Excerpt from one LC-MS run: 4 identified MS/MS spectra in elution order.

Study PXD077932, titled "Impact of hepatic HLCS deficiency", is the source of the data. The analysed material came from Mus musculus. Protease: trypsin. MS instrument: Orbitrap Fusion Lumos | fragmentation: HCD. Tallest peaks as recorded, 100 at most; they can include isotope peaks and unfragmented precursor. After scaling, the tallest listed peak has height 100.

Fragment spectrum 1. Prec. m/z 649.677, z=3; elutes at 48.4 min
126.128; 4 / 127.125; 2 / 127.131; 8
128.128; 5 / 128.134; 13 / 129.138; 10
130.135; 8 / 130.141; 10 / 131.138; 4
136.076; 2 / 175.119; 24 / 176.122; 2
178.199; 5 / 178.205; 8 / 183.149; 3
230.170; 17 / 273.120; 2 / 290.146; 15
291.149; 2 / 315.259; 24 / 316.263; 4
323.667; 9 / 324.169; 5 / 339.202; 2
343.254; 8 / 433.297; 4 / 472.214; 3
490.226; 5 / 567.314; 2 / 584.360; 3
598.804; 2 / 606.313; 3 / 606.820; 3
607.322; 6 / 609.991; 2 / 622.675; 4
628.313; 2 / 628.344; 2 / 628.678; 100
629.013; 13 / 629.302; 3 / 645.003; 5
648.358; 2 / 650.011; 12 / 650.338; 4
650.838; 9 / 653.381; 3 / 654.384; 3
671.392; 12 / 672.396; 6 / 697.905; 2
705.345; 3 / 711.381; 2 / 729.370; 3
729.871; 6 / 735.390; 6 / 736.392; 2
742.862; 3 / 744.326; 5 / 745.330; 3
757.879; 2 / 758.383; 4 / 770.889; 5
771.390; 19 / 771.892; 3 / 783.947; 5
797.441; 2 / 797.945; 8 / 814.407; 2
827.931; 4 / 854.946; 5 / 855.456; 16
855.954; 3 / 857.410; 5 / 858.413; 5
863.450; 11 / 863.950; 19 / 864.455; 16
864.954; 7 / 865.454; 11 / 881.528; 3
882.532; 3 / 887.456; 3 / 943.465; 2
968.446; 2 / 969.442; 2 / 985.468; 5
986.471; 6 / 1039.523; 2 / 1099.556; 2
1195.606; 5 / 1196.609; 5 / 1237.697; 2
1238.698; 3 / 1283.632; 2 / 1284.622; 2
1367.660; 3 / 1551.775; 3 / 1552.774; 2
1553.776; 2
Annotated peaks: 175.12 is y1+ +R, 290.15 is y2+ +D, 490.23 is y4+ +AE, 323.67 is y5++ +R, 729.37 is y13++, 343.25 is b1+ +[TMT6plex]-I, 735.39 is b5+, 273.12 is y2-NH3+, 472.21 is y4-H2O+, 628.31 is y5-H2O+, 629.30 is y5-NH3+, 744.33 is y6-NH3+, 857.41 is y7-NH3+, 985.47 is y8-NH3+, 1195.61 is y10-NH3+, 584.36 is b4-CH4SO+, 671.39 is b5-CH4SO+, 881.53 is b7-CH4SO+, 1237.70 is b10-CH4SO+, 315.26 is a1+, 628.34 is precursor-CH4SO+++, 339.20 is int(PLQ), 567.31 is int(PLQID), 230.17 is tag ion, 126.13 is reporter ion, 127.13 is reporter ion, 127.13 is reporter ion, 128.13 is reporter ion, 128.13 is reporter ion, 129.14 is reporter ion, 130.14 is reporter ion, 130.14 is reporter ion, 131.14 is reporter ion, 176.12 is y1+ isotope, 291.15 is y2+ isotope, 316.26 is a1+ isotope, 324.17 is y5++ isotope, 672.40 is b5-CH4SO+ isotope, 736.39 is b5+ isotope, 745.33 is y6-NH3+ isotope, 858.41 is y7-NH3+ isotope, 882.53 is b7-CH4SO+ isotope, 986.47 is y8-NH3+ isotope, 1196.61 is y10-NH3+ isotope, 1238.70 is b10-CH4SO+ isotope
Possible sequences:
  [TMT6plex]-IM[Oxidation]GTSPLQIDRAEDR, probability 0.99
Modified residues: a TMT 6/10/11-plex tag on the N-terminus and oxidation on M2
Explained intensity: 42%
Taxon: Mus musculus

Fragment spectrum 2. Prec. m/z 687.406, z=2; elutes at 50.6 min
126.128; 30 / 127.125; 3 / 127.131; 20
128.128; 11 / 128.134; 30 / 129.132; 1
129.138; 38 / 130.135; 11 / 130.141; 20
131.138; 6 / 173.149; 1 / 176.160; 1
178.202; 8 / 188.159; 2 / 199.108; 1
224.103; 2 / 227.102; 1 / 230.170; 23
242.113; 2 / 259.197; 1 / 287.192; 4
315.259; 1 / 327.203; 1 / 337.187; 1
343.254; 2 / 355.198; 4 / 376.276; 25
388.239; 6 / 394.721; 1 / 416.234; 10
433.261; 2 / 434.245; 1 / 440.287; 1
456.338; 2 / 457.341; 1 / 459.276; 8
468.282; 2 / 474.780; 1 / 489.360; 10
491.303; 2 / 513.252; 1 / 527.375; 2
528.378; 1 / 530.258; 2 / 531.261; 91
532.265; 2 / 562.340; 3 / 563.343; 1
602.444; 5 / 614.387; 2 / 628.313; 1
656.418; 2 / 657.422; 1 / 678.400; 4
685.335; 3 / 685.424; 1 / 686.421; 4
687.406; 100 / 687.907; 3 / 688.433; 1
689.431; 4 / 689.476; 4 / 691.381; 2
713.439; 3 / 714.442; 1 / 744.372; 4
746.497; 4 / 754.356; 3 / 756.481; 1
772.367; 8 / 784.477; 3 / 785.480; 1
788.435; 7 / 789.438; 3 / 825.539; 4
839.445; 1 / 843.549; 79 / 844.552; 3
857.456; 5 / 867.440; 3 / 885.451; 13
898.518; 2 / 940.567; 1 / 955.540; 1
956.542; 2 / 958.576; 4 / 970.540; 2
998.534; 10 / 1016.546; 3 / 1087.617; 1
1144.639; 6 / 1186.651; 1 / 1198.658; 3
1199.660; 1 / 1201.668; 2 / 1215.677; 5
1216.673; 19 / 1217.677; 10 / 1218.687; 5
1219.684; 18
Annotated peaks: 376.28 is y1+ +K[TMT6plex], 489.36 is y2+ +I, 602.44 is y3+ +L, 689.48 is y4+ +S, 746.50 is y5+ +G, 843.55 is y6+ +P, 958.58 is y7+ +D, 1087.62 is y8+ +E, 287.19 is b1+ +[TMT6plex]-G, 416.23 is b2+ +E, 531.26 is b3+ +D, 628.31 is b4+ +P, 685.34 is b5+ +G, 772.37 is b6+ +S, 885.45 is b7+ +L, 998.53 is b8+ +I, 825.54 is y6-H2O+, 940.57 is y7-H2O+, 513.25 is b3-H2O+, 754.36 is b6-H2O+, 867.44 is b7-H2O+, 259.20 is a1+, 388.24 is a2+, 744.37 is a6+, 857.46 is a7+, 970.54 is a8+, 678.40 is precursor-H2O++, 687.41 is precursor++, 224.10 is int(PGS-H2O), 242.11 is int(PGS), 355.20 is int(PGSL), 468.28 is int(PGSLI), 230.17 is tag ion, 126.13 is reporter ion, 127.13 is reporter ion, 127.13 is reporter ion, 128.13 is reporter ion, 128.13 is reporter ion, 129.13 is reporter ion, 129.14 is reporter ion, 130.14 is reporter ion, 130.14 is reporter ion, 131.14 is reporter ion, 532.27 is b3+ isotope, 687.91 is precursor++ isotope, 844.55 is y6+ isotope
Possible sequences:
  [TMT6plex]-GEDPGSLIK[TMT6plex], probability 0.99
Modified residues: a TMT 6/10/11-plex tag on the N-terminus and a TMT 6/10/11-plex tag on K9
Explained intensity: 79%
Taxon: Mus musculus

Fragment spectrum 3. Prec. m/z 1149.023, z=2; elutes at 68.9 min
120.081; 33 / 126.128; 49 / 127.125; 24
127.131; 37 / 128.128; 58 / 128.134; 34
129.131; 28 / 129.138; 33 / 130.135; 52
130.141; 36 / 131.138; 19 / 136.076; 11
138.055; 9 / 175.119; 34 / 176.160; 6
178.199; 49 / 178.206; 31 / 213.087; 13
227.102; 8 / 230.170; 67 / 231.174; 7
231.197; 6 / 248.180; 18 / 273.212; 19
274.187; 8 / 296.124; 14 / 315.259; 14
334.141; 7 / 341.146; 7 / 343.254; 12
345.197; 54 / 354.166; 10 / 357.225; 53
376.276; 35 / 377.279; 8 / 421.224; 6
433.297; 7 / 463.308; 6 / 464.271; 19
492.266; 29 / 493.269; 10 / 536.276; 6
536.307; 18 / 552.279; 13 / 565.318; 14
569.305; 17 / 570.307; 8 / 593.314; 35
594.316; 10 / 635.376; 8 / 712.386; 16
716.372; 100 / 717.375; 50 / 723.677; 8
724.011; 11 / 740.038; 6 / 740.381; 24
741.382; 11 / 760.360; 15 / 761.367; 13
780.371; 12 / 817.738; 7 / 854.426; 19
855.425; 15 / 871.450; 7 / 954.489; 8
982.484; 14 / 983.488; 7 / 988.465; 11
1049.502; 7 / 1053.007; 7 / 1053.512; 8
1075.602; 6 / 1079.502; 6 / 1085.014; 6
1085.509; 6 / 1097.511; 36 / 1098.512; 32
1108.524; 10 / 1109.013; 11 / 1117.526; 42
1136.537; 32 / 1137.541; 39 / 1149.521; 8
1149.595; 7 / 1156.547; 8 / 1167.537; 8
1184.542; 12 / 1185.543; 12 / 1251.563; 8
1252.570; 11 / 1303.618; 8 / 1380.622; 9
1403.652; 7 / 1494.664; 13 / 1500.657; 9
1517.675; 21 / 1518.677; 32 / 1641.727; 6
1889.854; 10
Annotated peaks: 175.12 is y1+ +R, 274.19 is y2+ +V, 421.22 is y3+ +M[Oxidation], 780.37 is y6+ +FPD, 345.20 is b1+ +[TMT6plex]-D, 492.27 is b2+ +F, 593.31 is b3+ +T, 740.38 is b4+ +F, 854.43 is b5+ +N, 982.48 is b6+ +Q, 1097.51 is b7+ +D, 1184.54 is b8+ +S, 1517.68 is b11+ +FAD, 357.23 is y3-CH4SO+, 569.31 is y5-CH4SO+, 716.37 is y6-CH4SO+, 1049.50 is y9-CH4SO+, 1136.54 is y10-CH4SO+, 1251.56 is y11-CH4SO+, 1079.50 is b7-H2O+, 1500.66 is b11-NH3+, 464.27 is a2+, 565.32 is a3+, 712.39 is a4+, 954.49 is a6+, 1156.55 is a8+, 334.14 is int(FAD), 120.08 is imm(F), 230.17 is tag ion, 126.13 is reporter ion, 127.13 is reporter ion, 127.13 is reporter ion, 128.13 is reporter ion, 128.13 is reporter ion, 129.13 is reporter ion, 129.14 is reporter ion, 130.14 is reporter ion, 130.14 is reporter ion, 131.14 is reporter ion, 231.17 is tag ion isotope, 493.27 is b2+ isotope, 570.31 is y5-CH4SO+ isotope, 594.32 is b3+ isotope, 717.38 is y6-CH4SO+ isotope, 741.38 is b4+ isotope, 855.43 is b5+ isotope, 983.49 is b6+ isotope, 1098.51 is b7+ isotope, 1137.54 is y10-CH4SO+ isotope, 1185.54 is b8+ isotope, 1252.57 is y11-CH4SO+ isotope, 1518.68 is b11+ isotope
Possible sequences:
  [TMT6plex]-DFTFNQDSFADFPDM[Oxidation]VR, probability 0.99
Modified residues: a TMT 6/10/11-plex tag on the N-terminus and oxidation on M15
Explained intensity: 70%
Taxon: Mus musculus

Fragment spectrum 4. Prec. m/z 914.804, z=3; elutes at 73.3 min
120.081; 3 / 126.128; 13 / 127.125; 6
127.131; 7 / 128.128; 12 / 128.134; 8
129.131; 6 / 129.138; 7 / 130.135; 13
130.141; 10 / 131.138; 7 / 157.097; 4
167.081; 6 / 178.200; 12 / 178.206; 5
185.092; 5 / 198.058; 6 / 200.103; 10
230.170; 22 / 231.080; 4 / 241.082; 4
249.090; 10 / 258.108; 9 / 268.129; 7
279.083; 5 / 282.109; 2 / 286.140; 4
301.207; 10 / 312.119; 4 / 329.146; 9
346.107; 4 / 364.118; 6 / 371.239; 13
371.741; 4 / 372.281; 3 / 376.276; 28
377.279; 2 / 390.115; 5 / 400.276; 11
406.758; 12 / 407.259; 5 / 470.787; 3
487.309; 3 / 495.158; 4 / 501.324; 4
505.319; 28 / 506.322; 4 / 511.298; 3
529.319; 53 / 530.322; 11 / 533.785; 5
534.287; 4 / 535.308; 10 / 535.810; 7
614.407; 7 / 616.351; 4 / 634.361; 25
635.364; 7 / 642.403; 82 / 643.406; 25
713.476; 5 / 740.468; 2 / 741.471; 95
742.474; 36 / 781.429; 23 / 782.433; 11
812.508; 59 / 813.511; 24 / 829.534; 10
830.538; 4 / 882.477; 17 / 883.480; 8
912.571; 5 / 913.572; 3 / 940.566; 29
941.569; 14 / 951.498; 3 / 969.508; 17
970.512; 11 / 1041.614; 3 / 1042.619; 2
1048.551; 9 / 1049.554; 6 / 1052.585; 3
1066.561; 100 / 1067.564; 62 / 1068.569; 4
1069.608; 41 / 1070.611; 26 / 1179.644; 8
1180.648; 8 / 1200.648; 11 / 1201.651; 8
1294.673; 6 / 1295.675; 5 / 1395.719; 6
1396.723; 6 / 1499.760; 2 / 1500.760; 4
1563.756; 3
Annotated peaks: 376.28 is y1+ +K[TMT6plex], 505.32 is y2+ +E, 634.36 is y3+ +E, 781.43 is y4+ +F, 882.48 is y5+ +T, 969.51 is y6+ +S, 1066.56 is y7+ +P, 533.79 is y7++, 1179.64 is y8+ +L, 1294.67 is y9+ +D, 1395.72 is y10+ +T, 301.21 is b1+ +[TMT6plex]-A, 400.28 is b2+ +V, 529.32 is b3+ +E, 642.40 is b4+ +I, 741.47 is b5+ +V, 812.51 is b6+ +A, 940.57 is b7+ +Q, 1069.61 is b8+ +E, 1200.65 is b9+ +M, 1563.76 is b12+ +M[Oxidation]TD, 487.31 is y2-H2O+, 616.35 is y3-H2O+, 951.50 is y6-H2O+, 1048.55 is y7-H2O+, 1052.59 is b8-NH3+, 1499.76 is b12-CH4SO+, 372.28 is a2+, 501.32 is a3+, 614.41 is a4+, 713.48 is a5+, 912.57 is a7+, 1041.61 is a8+, 157.10 is int(PS-CO), 167.08 is int(PS-H2O), 185.09 is int(PS), 200.10 is int(AQ), 231.08 is int(M[Oxidation]T-H2O), 249.09 is int(M[Oxidation]T), 258.11 is int(QE), 268.13 is int(PST-H2O), 279.08 is int(MM[Oxidation]), 286.14 is int(PST), 329.15 is int(AQE), 346.11 is int(M[Oxidation]TD-H2O), 364.12 is int(M[Oxidation]TD), 495.16 is int(MM[Oxidation]TD), 120.08 is imm(F), 230.17 is tag ion, 126.13 is reporter ion, 127.13 is reporter ion, 127.13 is reporter ion, 128.13 is reporter ion, 128.13 is reporter ion, 129.13 is reporter ion, 129.14 is reporter ion, 130.14 is reporter ion, 130.14 is reporter ion, 131.14 is reporter ion, 377.28 is y1+ isotope, 506.32 is y2+ isotope, 530.32 is b3+ isotope, 534.29 is y7++ isotope, 635.36 is y3+ isotope, 643.41 is b4+ isotope, 742.47 is b5+ isotope, 782.43 is y4+ isotope, 813.51 is b6+ isotope, 883.48 is y5+ isotope, 913.57 is a7+ isotope, 941.57 is b7+ isotope, 970.51 is y6+ isotope, 1042.62 is a8+ isotope, 1049.55 is y7-H2O+ isotope, 1067.56 is y7+ isotope, 1068.57 is y7+ 2nd isotope, 1070.61 is b8+ isotope, 1180.65 is y8+ isotope, 1201.65 is b9+ isotope, 1295.68 is y9+ isotope, 1396.72 is y10+ isotope, 1500.76 is b12-CH4SO+ isotope
Possible sequences:
  [TMT6plex]-AVEIVAQEMM[Oxidation]TDLPSTFEEK[TMT6plex], probability 0.98
Modified residues: a TMT 6/10/11-plex tag on the N-terminus, oxidation on M10 and a TMT 6/10/11-plex tag on K20
Explained intensity: 92%
Taxon: Mus musculus